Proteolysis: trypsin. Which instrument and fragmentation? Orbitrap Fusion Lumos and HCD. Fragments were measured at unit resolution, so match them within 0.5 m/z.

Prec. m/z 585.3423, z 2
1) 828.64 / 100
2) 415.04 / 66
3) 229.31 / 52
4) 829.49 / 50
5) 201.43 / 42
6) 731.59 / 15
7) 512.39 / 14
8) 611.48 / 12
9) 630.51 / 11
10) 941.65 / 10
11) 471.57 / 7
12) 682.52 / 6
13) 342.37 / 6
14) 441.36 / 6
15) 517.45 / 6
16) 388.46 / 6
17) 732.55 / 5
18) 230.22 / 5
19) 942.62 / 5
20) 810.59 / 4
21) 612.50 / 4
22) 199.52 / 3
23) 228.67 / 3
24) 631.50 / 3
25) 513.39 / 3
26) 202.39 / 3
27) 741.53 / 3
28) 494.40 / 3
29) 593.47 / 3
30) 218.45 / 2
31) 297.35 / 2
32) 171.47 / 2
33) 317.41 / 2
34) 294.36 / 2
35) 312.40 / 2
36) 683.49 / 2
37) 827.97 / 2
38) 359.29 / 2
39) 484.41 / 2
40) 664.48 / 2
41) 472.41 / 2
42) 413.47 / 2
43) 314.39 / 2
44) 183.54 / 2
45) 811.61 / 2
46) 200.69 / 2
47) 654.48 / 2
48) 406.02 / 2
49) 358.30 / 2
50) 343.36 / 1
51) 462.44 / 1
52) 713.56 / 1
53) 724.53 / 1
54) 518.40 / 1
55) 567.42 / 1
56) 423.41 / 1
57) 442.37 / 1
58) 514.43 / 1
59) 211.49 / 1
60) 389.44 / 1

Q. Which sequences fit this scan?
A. DLLPTLEAVAK
Reliability: 0.99

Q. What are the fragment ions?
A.
| m/z | ion |
|---|---|
| 201.43 | a2 |
| 218.45 | y2 |
| 229.31 | b2 |
| 317.41 | y3 |
| 342.37 | b3 |
| 388.46 | y4 |
| 389.44 | y4 13C |
| 415.04 | y8²⁺ |
| 471.57 | y9²⁺ |
| 512.39 | a5 |
| 517.45 | y5 |
| 518.40 | y5 13C |
| 630.51 | y6 |
| 631.50 | y6 13C |
| 731.59 | y7 |
| 732.55 | y7 13C |
| 810.59 | y8-H2O |
| 828.64 | y8 |
| 829.49 | y8 13C |
| 941.65 | y9 |
| 942.62 | y9 13C |

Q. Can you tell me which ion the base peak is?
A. The ion y8 gives the peak at m/z 828.64; it corresponds to the last 8 residues (PTLEAVAK), charge 1+.

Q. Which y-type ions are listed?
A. y2, y3, y4, y5, y6, y7, y8 and y9.

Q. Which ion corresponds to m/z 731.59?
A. The ion at m/z 731.59 is y7, corresponding to the last 7 residues (TLEAVAK), charge 1+.

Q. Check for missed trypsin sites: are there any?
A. It has none.